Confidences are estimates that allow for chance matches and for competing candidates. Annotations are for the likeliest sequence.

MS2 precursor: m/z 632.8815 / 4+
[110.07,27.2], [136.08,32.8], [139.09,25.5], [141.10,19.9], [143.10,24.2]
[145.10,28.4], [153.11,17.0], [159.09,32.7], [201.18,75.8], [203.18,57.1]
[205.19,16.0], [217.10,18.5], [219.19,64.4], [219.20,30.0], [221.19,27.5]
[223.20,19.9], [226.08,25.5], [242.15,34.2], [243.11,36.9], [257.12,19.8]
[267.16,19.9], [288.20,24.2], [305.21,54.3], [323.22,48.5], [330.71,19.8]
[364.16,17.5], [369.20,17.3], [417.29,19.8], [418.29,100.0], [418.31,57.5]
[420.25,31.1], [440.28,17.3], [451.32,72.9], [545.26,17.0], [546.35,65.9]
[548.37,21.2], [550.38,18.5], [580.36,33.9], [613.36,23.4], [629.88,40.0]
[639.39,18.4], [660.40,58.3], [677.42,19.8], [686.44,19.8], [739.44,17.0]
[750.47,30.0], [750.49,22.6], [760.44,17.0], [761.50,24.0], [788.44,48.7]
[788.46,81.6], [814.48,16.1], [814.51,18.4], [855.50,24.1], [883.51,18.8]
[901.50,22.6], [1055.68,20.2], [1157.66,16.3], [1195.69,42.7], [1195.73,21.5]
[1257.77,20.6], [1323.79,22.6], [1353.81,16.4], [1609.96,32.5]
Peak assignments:
451.32 y1
550.38 y2
580.36 y7^2
629.88 y8^2
686.44 y9^2
750.47 y11^2
814.51 y12^2
418.29 b1
546.35 b2
660.40 b3
788.46 b4
1157.66 b8
677.42 y9-H2O^2
1609.96 y12-H2O
305.21 tag ion
Top candidate: [iTRAQ8plex]-LQNQLQGAIVIERPNVK[iTRAQ8plex]
Confidence: 0.99
Also possible: -
Mods: an iTRAQ 8-plex tag on the N-terminus and an iTRAQ 8-plex tag on K17
Chemical formula: C98[13C]14H194N32[15N]2O31
Calculated monoisotopic mass: 2527.5060 Da
Error: -3.6 ppm
Intensity explained: 33%
Backbone bonds with an ion: 11 of 16
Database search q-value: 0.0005
Protein: vesicle-fusing ATPase (VPS4B, A0ABI7X8V3)
Position in protein: 179-195
Species: Felis catus
Precursor neutral mass: 2527.497 Da

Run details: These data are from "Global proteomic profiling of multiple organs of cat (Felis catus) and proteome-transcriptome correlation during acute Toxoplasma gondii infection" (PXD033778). Organism(s): Felis catus. Experimental condition: time: 7 days post-infection. The digestion used trypsin. The peptides were measured on TripleTOF 5600.